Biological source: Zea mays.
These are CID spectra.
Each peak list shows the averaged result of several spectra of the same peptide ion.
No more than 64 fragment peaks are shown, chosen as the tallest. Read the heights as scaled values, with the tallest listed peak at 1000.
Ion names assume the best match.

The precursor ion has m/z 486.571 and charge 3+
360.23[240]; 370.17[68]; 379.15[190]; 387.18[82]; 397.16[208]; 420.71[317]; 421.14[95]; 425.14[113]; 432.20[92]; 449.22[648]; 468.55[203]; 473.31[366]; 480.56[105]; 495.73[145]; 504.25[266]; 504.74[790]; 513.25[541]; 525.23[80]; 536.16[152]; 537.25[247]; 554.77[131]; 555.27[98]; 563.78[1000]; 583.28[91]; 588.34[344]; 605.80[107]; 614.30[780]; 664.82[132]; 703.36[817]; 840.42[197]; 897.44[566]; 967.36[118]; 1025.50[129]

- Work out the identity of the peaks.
  360.23 [y3], 473.31 [y4], 588.34 [y5], 703.36 [y6], 840.42 [y7], 420.71 [y7 2+], 897.44 [y8], 449.22 [y8 2+], 1025.50 [y9], 513.25 [y9 2+], 563.78 [y10 2+], 614.30 [y11 2+], 664.82 [y12 2+], 504.25 [y9-H2O 2+], 504.74 [y9-NH3 2+], 554.77 [y10-H2O 2+], 555.27 [y10-NH3 2+], 967.36 [b9-H2O], 480.56 [parent-H2O 3+], 425.14 [internal GHDD], 432.20 [internal TTTQ]

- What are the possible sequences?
  ETTTQGHDDLGKR (confident)